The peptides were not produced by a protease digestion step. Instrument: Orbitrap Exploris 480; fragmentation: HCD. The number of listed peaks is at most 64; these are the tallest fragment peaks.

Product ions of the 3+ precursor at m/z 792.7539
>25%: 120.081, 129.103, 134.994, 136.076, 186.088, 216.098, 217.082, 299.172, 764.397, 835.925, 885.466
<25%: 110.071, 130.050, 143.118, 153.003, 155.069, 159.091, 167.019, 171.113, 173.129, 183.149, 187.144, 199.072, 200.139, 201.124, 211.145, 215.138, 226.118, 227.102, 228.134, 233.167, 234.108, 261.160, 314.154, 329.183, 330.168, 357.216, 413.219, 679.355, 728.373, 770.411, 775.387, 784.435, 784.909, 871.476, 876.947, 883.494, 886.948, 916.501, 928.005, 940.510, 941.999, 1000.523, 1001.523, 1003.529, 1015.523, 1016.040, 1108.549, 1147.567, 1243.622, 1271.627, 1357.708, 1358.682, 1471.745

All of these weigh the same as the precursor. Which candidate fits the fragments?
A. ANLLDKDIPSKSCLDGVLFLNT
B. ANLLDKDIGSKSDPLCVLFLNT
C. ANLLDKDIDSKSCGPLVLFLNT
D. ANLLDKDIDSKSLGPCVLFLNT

Answer: B

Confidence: almost certain
Peaks accounted for: 120.081 F immonium; 143.118 IG-28 internal; 171.113 IG internal; 183.149 PL-28 internal; 186.088 b2; 200.139 NL-28 internal; 211.145 PL internal; 216.098 y2-18; 217.082 y2-17; 228.134 NL internal; 233.167 LF-28 internal; 234.108 y2; 261.160 LF internal; 299.172 b3; 314.154 PLC internal; 329.183 y3-18; 330.168 y3-17; 357.216 LDK internal; 679.355 b13(2+); 770.411 b7; 784.435 b15(2+); 835.925 b16(2+); 876.947 b17-17(2+); 883.494 b8; 885.466 b17(2+); 916.501 y17-18(2+); 940.510 b9; 941.999 b18(2+); 1015.523 b19(2+); 1357.708 b13